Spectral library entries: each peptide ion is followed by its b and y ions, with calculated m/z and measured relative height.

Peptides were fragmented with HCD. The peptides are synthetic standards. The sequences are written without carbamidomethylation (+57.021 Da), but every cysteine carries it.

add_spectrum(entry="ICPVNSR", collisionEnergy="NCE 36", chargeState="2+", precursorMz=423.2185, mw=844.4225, ions=[(572.315, 100, "y5"), (475.262, 16, "y4"), (376.194, 13, "y3"), (175.119, 10, "y1"), (286.661, 9, "y5^2+"), (732.346, 7, "y6"), (274.122, 6, "b2"), (262.151, 5, "y2"), (366.677, 2, "y6^2+")])

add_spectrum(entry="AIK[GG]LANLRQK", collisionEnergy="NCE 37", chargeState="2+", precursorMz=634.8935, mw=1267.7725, ions=[(842.521, 100, "y7"), (729.437, 83, "y6"), (1084.659, 46, "y8"), (427.266, 25, "b3"), (658.399, 23, "y5"), (542.833, 22, "y8^2+"), (147.113, 12, "y1"), (431.272, 12, "y3"), (544.357, 10, "y4"), (185.128, 7, "b2"), (540.350, 5, "b4"), (275.171, 4, "y2")])

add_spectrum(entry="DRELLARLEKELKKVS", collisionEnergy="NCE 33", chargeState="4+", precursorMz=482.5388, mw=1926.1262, ions=[(608.035, 100, "b15^3+"), (612.857, 81, "b10^2+"), (287.700, 65, "y5^2+"), (106.050, 62, "y1"), (548.809, 62, "b9^2+"), (575.012, 61, "b14^3+"), (677.378, 56, "b11^2+"), (451.921, 46, "b11^3+"), (461.308, 36, "y4"), (514.262, 31, "b4"), (532.314, 28, "b13^3+"), (797.967, 24, "b13^2+"), (574.392, 21, "y5"), (401.178, 20, "b3"), (333.213, 19, "y3"), (489.616, 19, "b12^3+"), (416.269, 12, "y7^2+"), (427.746, 12, "b7^2+"), (352.221, 9, "y6^2+"), (205.118, 8, "y2"), (509.659, 8, "y13^3+"), (733.920, 8, "b12^2+"), (484.288, 6, "b8^2+"), (650.901, 6, "y11^2+"), (703.435, 6, "y6"), (537.332, 5, "y9^2+"), (627.346, 5, "b5"), (272.135, 4, "b2"), (552.673, 4, "y14^3+"), (707.443, 3, "y12^2+"), (434.270, 2, "y11^3+"), (471.964, 2, "y12^3+"), (698.383, 2, "b6"), (862.015, 1, "b14^2+")])

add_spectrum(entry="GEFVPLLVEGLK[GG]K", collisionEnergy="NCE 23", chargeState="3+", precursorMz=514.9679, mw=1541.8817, ions=[(555.848, 100, "y9^2+"), (678.916, 47, "y11^2+"), (187.071, 24, "b2"), (605.382, 21, "y10^2+"), (334.140, 15, "b3"), (688.399, 15, "y5"), (559.356, 13, "y4"), (756.429, 9, "b7"), (787.467, 9, "y6"), (433.208, 8, "b4"), (394.237, 6, "y6^2+"), (1110.688, 6, "y9"), (900.551, 4, "y7"), (643.345, 3, "b6"), (344.703, 2, "y5^2+"), (389.251, 2, "y2"), (502.335, 2, "y3"), (147.113, 1, "y1"), (450.779, 1, "y7^2+"), (855.497, 1, "b8")])

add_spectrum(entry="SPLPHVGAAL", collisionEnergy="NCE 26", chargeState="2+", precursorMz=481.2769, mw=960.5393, ions=[(664.378, 100, "y7"), (437.761, 50, "y9^2+"), (830.452, 47, "b9"), (132.102, 39, "y1"), (185.092, 35, "b2"), (777.462, 35, "y8"), (415.730, 31, "b9^2+"), (759.415, 29, "b8"), (203.139, 24, "y2"), (298.176, 21, "b3"), (380.211, 19, "b8^2+"), (567.325, 11, "y6"), (631.356, 9, "b6"), (389.235, 7, "y8^2+"), (430.266, 7, "y5"), (532.288, 7, "b5"), (344.692, 4, "b7^2+"), (688.378, 4, "b7"), (874.515, 4, "y9"), (331.198, 2, "y4"), (274.176, 1, "y3"), (395.229, 1, "b4")])

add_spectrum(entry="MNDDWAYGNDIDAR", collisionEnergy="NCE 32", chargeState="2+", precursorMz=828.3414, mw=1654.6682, ions=[(923.422, 100, "y8"), (994.459, 96, "y9"), (760.358, 76, "y7"), (246.156, 63, "y2"), (1180.538, 27, "y10"), (476.145, 24, "b4"), (246.091, 17, "b2"), (474.267, 17, "y4"), (361.118, 12, "b3"), (175.119, 11, "y1"), (1295.565, 11, "y11"), (1410.592, 11, "y12"), (703.337, 10, "y6"), (361.183, 9, "y3"), (733.261, 8, "b6"), (589.294, 7, "y5"), (662.224, 6, "b5")])

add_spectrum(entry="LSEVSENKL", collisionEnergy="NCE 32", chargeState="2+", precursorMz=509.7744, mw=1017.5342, ions=[(905.457, 100, "y8"), (590.314, 96, "y5"), (818.425, 71, "y7"), (201.123, 62, "b2"), (689.383, 59, "y6"), (374.240, 36, "y3"), (330.166, 26, "b3"), (260.197, 23, "y2"), (503.282, 15, "y4"), (887.447, 14, "b8"), (132.102, 9, "y1"), (444.227, 5, "b8^2+"), (429.234, 4, "b4"), (295.661, 3, "y5^2+"), (409.716, 1, "y7^2+"), (453.232, 1, "y8^2+"), (516.266, 1, "b5")])

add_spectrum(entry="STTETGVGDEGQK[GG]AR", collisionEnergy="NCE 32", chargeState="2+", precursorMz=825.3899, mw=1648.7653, ions=[(974.465, 100, "y8"), (1130.555, 56, "y10"), (1231.603, 36, "y11"), (802.417, 28, "y6"), (1073.533, 20, "y9"), (673.374, 18, "y5"), (917.444, 14, "y7"), (1360.645, 7, "y12"), (175.119, 6, "y1"), (246.156, 6, "y2"), (616.305, 6, "y11^2+"), (189.087, 5, "b2"), (488.294, 5, "y3"), (419.177, 4, "b4"), (577.246, 4, "b6"), (520.225, 3, "b5"), (731.350, 3, "y13^2+"), (1461.693, 3, "y13"), (290.135, 2, "b3"), (487.736, 2, "y8^2+"), (537.270, 2, "y9^2+"), (565.781, 2, "y10^2+"), (676.315, 2, "b7")])

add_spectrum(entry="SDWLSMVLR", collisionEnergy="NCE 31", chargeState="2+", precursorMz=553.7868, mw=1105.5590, ions=[(605.344, 100, "y5"), (718.428, 53, "y6"), (389.146, 23, "b3"), (904.507, 17, "y7"), (518.312, 13, "y4"), (203.066, 7, "b2"), (175.119, 6, "y1"), (387.271, 6, "y3"), (288.203, 4, "y2"), (502.230, 3, "b4")])

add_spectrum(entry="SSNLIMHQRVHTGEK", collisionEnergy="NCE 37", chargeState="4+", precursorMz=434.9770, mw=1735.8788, ions=[(611.809, 100, "y10^2+"), (147.113, 90, "y1"), (546.289, 85, "y9^2+"), (434.225, 82, "y4"), (175.071, 56, "b2"), (668.351, 52, "y11^2+"), (333.177, 50, "y3"), (954.512, 42, "y8"), (571.283, 27, "y5"), (477.759, 25, "y8^2+"), (435.228, 23, "b11^3+"), (652.338, 21, "b11^2+"), (276.155, 11, "y2"), (1091.570, 11, "y9"), (364.528, 10, "y9^3+"), (670.352, 9, "y6"), (408.208, 8, "y10^3+"), (534.274, 7, "b9^2+"), (402.198, 6, "b4")])

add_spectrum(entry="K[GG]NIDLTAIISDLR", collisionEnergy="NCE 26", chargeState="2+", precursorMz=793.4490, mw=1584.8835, ions=[(1116.626, 100, "y10"), (888.515, 72, "y8"), (1229.710, 72, "y11"), (470.272, 59, "b3"), (603.346, 59, "y5"), (288.203, 57, "y2"), (490.262, 49, "y4"), (787.467, 46, "y7"), (983.552, 45, "b8"), (1001.599, 45, "y9"), (698.383, 44, "b5"), (716.430, 37, "y6"), (357.188, 36, "b2"), (1096.636, 32, "b9"), (799.431, 29, "b6"), (1298.695, 29, "b11"), (585.299, 27, "b4"), (1343.753, 22, "y12"), (870.468, 20, "b7"), (403.230, 9, "y3"), (175.119, 6, "y1"), (1183.668, 4, "b10"), (1411.779, 4, "b12")])

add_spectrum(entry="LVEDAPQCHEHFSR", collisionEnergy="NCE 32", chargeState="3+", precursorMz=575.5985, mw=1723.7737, ions=[(599.265, 100, "y9^2+"), (634.783, 67, "y10^2+"), (756.818, 57, "y12^2+"), (213.160, 24, "b2"), (692.297, 22, "y11^2+"), (546.278, 16, "y4"), (972.410, 15, "y7"), (806.352, 13, "y13^2+"), (812.380, 13, "y6"), (675.321, 11, "y5"), (1197.522, 10, "y9"), (409.219, 8, "y3"), (262.151, 6, "y2"), (1100.469, 6, "y8"), (175.119, 5, "y1"), (486.709, 5, "y7^2+"), (590.259, 4, "b10^2+"), (550.738, 3, "y8^2+"), (342.202, 1, "b3")])

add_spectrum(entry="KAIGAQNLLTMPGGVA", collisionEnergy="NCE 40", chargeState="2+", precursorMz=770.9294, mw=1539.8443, ions=[(400.219, 100, "y5"), (683.383, 26, "b7"), (796.468, 24, "b8"), (569.341, 16, "b6"), (189.123, 14, "y2"), (441.282, 14, "b5"), (1010.599, 14, "b10"), (313.223, 12, "b3"), (200.139, 10, "b2"), (909.552, 10, "b9"), (531.260, 9, "y6"), (1141.640, 7, "b11"), (303.166, 5, "y4"), (246.145, 3, "y3"), (398.737, 3, "b8^2+"), (505.803, 3, "b10^2+")])